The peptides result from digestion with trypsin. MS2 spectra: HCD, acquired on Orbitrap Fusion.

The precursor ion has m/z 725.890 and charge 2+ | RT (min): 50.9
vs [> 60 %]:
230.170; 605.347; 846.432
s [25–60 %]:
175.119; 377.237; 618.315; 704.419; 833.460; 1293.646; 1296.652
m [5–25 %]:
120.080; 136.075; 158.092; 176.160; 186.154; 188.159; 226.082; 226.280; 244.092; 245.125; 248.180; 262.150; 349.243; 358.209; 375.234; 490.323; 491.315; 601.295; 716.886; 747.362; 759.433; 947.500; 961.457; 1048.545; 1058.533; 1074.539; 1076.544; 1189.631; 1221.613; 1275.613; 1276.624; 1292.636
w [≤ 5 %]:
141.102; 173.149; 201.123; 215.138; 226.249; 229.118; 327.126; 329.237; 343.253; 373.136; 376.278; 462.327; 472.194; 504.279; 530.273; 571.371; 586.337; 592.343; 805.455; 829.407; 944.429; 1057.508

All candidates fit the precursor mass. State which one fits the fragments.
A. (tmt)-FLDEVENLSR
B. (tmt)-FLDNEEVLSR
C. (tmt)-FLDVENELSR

(tmt)-FLDVENELSR, candidate C.

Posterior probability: 99%
Marked peaks: 175.119 (y1); 262.150 (y2); 375.234 (y3); 504.279 (y4); 618.315 (y5); 747.362 (y6); 846.432 (y7); 961.457 (y8); 1074.539 (y9); 377.237 (b1); 490.323 (b2); 605.347 (b3); 704.419 (b4); 833.460 (b5); 947.500 (b6); 1076.544 (b7); 1189.631 (b8); 158.092 (y1-NH3); 245.125 (y2-NH3); 358.209 (y3-NH3); 601.295 (y5-NH3); 829.407 (y7-NH3); 944.429 (y8-NH3); 1057.508 (y9-NH3); 1058.533 (b7-H2O); 349.243 (a1); 462.327 (a2); 1048.545 (a7); 716.886 (p-H2O++); 201.123 (internal LS); 226.082 (internal EN-H2O); 229.118 (internal LD); 244.092 (internal EN); 373.136 (internal ENE); 120.080 (Imm-F); 230.170 (cleaved tag)